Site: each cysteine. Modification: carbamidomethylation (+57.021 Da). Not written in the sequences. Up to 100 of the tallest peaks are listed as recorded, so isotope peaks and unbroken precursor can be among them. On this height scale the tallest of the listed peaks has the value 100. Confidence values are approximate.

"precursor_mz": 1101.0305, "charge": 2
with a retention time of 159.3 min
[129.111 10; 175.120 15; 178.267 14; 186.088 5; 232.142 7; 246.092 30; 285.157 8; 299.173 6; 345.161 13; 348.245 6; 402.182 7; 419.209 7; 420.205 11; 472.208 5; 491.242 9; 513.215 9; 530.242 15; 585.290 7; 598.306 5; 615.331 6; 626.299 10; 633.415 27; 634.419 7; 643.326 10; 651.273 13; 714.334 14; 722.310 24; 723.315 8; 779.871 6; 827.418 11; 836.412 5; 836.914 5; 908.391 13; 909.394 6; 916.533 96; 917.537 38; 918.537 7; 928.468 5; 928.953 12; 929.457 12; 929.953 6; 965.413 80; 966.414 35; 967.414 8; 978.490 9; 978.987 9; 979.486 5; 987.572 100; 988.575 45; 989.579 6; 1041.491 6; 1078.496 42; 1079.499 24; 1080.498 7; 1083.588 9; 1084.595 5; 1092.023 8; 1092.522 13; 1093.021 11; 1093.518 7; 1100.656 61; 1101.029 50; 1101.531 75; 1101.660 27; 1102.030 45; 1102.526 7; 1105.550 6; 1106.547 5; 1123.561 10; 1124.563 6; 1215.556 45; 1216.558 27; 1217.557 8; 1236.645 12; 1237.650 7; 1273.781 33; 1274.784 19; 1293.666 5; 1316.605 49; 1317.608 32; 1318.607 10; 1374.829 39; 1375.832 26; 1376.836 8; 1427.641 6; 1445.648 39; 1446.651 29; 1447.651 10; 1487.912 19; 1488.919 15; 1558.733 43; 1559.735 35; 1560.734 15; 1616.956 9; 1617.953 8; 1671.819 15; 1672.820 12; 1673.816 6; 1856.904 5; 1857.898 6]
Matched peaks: y1 175.120, internal GQ 186.088, y2 232.142, b2 246.092, internal VGQ 285.157, internal GQI 299.173, b3 345.161, b4 402.182, y4 420.205, y5 491.242, b5-NH3 513.215, b5 530.242, a6 615.331, b6-NH3 626.299, b6 643.326, y6 651.273, y7 722.310, y7 isotope 723.315, y14 2+ 779.871, y15 2+ 836.412, y15 2+ isotope 836.914, y8 908.391, y8 isotope 909.394, y17 2+ 928.953, y17 2+ isotope 929.457, y17 2+ 2nd isotope 929.953, y9 965.413, y9 isotope 966.414, y9 2nd isotope 967.414, y18 2+ 978.490, y18 2+ isotope 978.987, y18 2+ 2nd isotope 979.486, y10 1078.496, y10 isotope 1079.499, y10 2nd isotope 1080.498, precursor-H2O 2+ 1092.023, precursor-NH3 2+ 1092.522, precursor-NH3 2+ isotope 1093.021, precursor-NH3 2+ 2nd isotope 1093.518, precursor 2+ 1101.029, precursor 2+ isotope 1101.531, precursor 2+ 2nd isotope 1102.030, precursor 2+ 3rd isotope 1102.526, b10-H2O 1105.550, b10-H2O isotope 1106.547, b10 1123.561, b10 isotope 1124.563, y11 1215.556, y11 isotope 1216.558, y11 2nd isotope 1217.557, b11 1236.645, b11 isotope 1237.650, b12 1293.666, y12 1316.605, y12 isotope 1317.608, y12 2nd isotope 1318.607, y13-H2O 1427.641, y13 1445.648, y13 isotope 1446.651, y13 2nd isotope 1447.651, y14 1558.733, y14 isotope 1559.735, y14 2nd isotope 1560.734, y15 1671.819, y15 isotope 1672.820, y15 2nd isotope 1673.816, y17 1856.904, y17 isotope 1857.898
Peptide: MNVGQILETHLGWACAGMGR (99%)
PTMs: only the fixed ones
Precursor error: +5.7 ppm
Bonds covered: 17 of 19
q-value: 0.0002
From protein: DNA-directed RNA polymerase subunit beta (rpoB, Q2K9M4)
Residues: 1129-1148
Precursor neutral mass: 2200.046 Da

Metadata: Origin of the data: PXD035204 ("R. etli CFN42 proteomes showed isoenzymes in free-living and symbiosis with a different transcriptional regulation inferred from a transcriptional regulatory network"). This sample is of Rhizobium etli CFN 42 origin. Recorded for this sample: strain: CFN42; material: bacteroids from root nodules; setting: symbiosis with Phaseolus vulgaris; time: 18 days post-inoculation. enzyme=trypsin. The spectra come from LTQ, and fragmentation was by HCD.